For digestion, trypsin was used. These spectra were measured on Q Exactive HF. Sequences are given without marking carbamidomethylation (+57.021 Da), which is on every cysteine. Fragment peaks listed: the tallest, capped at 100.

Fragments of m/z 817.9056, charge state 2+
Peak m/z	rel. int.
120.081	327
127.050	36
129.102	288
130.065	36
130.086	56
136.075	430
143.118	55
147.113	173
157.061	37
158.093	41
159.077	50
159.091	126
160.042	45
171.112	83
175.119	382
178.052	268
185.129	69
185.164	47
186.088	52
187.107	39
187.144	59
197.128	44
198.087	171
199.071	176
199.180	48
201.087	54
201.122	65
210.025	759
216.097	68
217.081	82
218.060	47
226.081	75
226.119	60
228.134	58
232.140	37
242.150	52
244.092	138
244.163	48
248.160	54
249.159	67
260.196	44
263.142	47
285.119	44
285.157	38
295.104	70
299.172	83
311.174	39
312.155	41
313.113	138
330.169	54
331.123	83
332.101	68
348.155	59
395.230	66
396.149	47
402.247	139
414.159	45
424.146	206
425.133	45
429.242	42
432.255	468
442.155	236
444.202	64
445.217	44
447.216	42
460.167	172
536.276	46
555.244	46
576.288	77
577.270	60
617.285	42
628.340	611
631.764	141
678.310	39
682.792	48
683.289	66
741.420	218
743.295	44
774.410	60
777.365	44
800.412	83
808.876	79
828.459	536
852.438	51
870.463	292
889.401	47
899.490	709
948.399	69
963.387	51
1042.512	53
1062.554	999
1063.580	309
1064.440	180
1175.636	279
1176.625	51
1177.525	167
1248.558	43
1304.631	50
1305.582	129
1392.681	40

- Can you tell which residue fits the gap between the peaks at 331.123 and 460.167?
  It works out to 129.044, which fits glutamate (E) (residue mass 129.043).

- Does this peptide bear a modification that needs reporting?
  No modification to report.

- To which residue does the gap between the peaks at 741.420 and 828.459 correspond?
  The difference is 87.039, which corresponds to serine (S), residue mass 87.032.

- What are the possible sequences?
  {"ENSEIYASLPEGVAR": "confident"}

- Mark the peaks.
  175.119 y1; 402.247 y4; 628.340 y6; 741.420 y7; 828.459 y8; 899.490 y9; 1062.554 y10; 1175.636 y11; 244.092 b2; 331.123 b3; 460.167 b4; 158.093 y1-NH3; 226.081 b2-H2O; 313.113 b3-H2O; 442.155 b4-H2O; 555.244 b5-H2O; 216.097 a2; 143.118 int. VA-CO; 159.077 int. AS; 171.112 int. VA; 199.071 int. SE-H2O; 201.122 int. SL; 217.081 int. SE; 228.134 int. GVA; 136.075 imm Y

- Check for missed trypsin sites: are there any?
  None were missed.

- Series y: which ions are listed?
  y1, y4, y6, y7, y8, y9, y10 and y11.

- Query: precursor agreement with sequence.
  The expected m/z is 817.9047, making the error +1.2 ppm.

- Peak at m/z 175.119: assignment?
  The ion at m/z 175.119 is y1, corresponding to the last residue (R), charge 1+.